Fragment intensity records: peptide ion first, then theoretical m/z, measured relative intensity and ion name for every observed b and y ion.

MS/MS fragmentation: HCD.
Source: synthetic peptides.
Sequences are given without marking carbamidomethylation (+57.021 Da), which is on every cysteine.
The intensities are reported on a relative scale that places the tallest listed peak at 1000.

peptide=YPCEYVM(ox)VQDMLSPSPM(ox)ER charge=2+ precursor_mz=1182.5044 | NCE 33
• 175.119 1000 "y1"
• 451.197 448 "y3"
• 304.162 389 "y2"

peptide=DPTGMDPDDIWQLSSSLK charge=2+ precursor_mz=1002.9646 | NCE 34
• 1388.706 1000 "y12"
• 948.515 422 "y8"
• 521.293 360 "y5"
• 213.087 343 "b2"
• 371.156 342 "b4"
• 634.377 323 "y6"
• 314.135 321 "b3"
• 502.197 314 "b5"
• 762.436 279 "y7"
• 1503.733 278 "y13"
• 617.224 262 "b6"
• 1176.626 182 "y10"
• 1061.599 174 "y9"
• 260.197 151 "y2"
• 1691.795 144 "y15"
• 147.113 142 "y1"
• 434.261 134 "y4"
• 347.229 93 "y3"
• 1057.414 83 "b10"
• 1291.653 67 "y11"
• 1634.773 64 "y14"
• 1792.842 61 "y16"
• 694.856 45 "y12^2+"
• 944.330 43 "b9"
• 829.303 29 "b8"

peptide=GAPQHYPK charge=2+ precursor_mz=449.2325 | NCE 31
• 385.203 1000 "y6^2+"
• 244.166 353 "y2"
• 147.113 267 "y1"
• 769.399 206 "y6"
• 129.066 204 "b2"
• 544.288 188 "y4"
• 226.119 159 "b3"
• 407.229 110 "y3"
• 672.346 67 "y5"
• 654.299 56 "b6"
• 491.236 31 "b5"
• 420.722 28 "y7^2+"
• 336.677 11 "y5^2+"
• 272.648 9 "y4^2+"
• 751.352 7 "b7"

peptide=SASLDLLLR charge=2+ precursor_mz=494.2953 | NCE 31
• 629.398 1000 "y5"
• 829.514 906 "y7"
• 159.076 702 "b2"
• 514.371 573 "y4"
• 175.119 470 "y1"
• 742.482 332 "y6"
• 246.108 282 "b3"
• 401.287 211 "y3"
• 288.203 154 "y2"
• 900.551 104 "y8"
• 587.304 19 "b6"
• 813.472 17 "b8"
• 700.388 3 "b7"

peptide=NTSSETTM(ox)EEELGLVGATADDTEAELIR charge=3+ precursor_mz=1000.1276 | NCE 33
• 1361.654 1000 "y13"
• 1061.511 865 "y9"
• 175.119 656 "y1"
• 1132.548 592 "y10"
• 1233.596 545 "y11"
• 1001.502 527 "y19^2+"
• 831.457 350 "y7"
• 946.484 348 "y8"
• 601.367 340 "y5"
• 1304.633 303 "y12"
• 216.098 287 "b2"
• 401.287 240 "y3"
• 519.205 234 "b5"
• 1425.569 234 "b13"
• 1255.463 198 "b11"
• 288.203 175 "y2"
• 1460.723 169 "y14"
• 1126.421 138 "b10"
• 530.330 129 "y4"
• 868.335 112 "b8"
• 730.409 100 "y6"

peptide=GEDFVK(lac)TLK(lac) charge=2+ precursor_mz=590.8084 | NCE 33
• 219.134 1000 "y1"
• 332.218 426 "y2"
• 302.098 297 "b3"
• 187.071 179 "b2"
• 433.266 168 "y3"
• 633.382 105 "y4"
• 449.167 77 "b4"
• 548.235 56 "b5"
• 562.298 21 "y8^2+"
• 748.351 19 "b6"
• 849.399 12 "b7"
• 732.450 10 "y5"

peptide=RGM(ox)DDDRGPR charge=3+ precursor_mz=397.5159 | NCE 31
• 300.664 1000 "y5^2+"
• 243.151 272 "y4^2+"
• 358.178 195 "y6^2+"
• 591.219 180 "b5"
• 272.172 123 "y2"
• 175.119 107 "y1"
• 329.193 94 "y3"
• 476.192 48 "b4"
• 415.691 31 "y7^2+"
• 517.720 19 "y9^2+"
• 431.677 16 "b7^2+"
• 214.130 12 "b2"
• 508.714 9 "b9^2+"
• 296.113 8 "b5^2+"
• 706.246 8 "b6"
• 460.188 5 "b8^2+"
• 600.321 4 "y5"
• 353.627 2 "b6^2+"